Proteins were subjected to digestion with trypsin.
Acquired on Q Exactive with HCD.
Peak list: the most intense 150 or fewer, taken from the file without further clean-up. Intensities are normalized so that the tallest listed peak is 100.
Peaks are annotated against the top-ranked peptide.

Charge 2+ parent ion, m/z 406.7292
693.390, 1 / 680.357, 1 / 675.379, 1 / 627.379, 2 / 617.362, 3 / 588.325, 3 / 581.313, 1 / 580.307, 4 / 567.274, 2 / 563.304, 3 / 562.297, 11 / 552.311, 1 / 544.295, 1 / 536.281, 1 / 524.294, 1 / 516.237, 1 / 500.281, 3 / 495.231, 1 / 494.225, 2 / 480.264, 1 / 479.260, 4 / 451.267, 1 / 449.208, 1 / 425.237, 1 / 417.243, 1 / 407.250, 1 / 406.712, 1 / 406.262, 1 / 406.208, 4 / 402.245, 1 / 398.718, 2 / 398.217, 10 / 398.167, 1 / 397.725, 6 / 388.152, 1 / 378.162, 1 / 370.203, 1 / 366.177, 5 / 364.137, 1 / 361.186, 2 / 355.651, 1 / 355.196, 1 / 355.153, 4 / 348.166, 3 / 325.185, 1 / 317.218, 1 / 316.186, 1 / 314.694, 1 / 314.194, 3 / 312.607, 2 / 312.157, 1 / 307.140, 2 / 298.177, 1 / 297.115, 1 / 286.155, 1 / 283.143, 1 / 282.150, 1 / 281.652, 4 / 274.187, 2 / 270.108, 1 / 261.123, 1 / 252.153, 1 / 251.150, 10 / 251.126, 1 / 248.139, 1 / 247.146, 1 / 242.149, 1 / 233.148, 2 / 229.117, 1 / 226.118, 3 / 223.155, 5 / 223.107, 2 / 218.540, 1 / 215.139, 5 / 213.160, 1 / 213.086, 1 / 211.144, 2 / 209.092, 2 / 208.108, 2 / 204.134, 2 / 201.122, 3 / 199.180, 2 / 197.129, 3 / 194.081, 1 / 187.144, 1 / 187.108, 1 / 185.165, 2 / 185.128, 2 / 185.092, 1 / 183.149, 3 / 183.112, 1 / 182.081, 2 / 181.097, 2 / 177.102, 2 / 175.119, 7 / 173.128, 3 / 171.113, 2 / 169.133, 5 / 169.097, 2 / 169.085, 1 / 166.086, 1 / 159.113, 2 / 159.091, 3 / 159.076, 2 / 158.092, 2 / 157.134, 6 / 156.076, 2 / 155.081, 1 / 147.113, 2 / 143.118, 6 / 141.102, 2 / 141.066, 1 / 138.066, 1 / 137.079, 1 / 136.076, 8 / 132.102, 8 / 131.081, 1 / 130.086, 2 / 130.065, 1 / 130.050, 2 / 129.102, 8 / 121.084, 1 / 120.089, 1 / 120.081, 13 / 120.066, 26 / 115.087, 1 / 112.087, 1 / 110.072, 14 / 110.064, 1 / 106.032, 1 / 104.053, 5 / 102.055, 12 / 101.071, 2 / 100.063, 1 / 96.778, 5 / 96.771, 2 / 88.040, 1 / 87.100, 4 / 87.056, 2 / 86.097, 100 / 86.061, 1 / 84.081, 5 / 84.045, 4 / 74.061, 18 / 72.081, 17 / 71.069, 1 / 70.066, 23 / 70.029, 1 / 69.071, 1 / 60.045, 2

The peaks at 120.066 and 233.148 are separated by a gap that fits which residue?
gap=113.082; residue=leucine or isoleucine (L/I); residue mass=113.084

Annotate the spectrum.
y1 +T = 120.07 | y2 +L = 233.15 | b2 +HL = 251.15 | b3 +D = 366.18 | b4 +L = 479.26 | b5 +T = 580.31 | b6 +L = 693.39 | y1-H2O = 102.06 | y2-H2O = 215.14 | y3-H2O = 316.19 | y5-H2O = 544.30 | b3-H2O = 348.17 | b5-H2O^2+ = 281.65 | a2 = 223.16 | a4 = 451.27 | a5 = 552.31 | precursor-H2O^2+ = 397.73 | precursor-NH3^2+ = 398.22 | int. LD-CO = 201.12 | int. LD = 229.12 | immonium T = 74.06 | immonium L/I = 86.10 | immonium D = 88.04 | immonium H = 110.07 | immonium L/I isotope = 87.10 | b2 isotope = 252.15 | precursor-NH3^2+ isotope = 398.72 | b4 isotope = 480.26 | b5 isotope = 581.31

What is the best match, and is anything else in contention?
{"HLDLTLT": "strong, 90%"}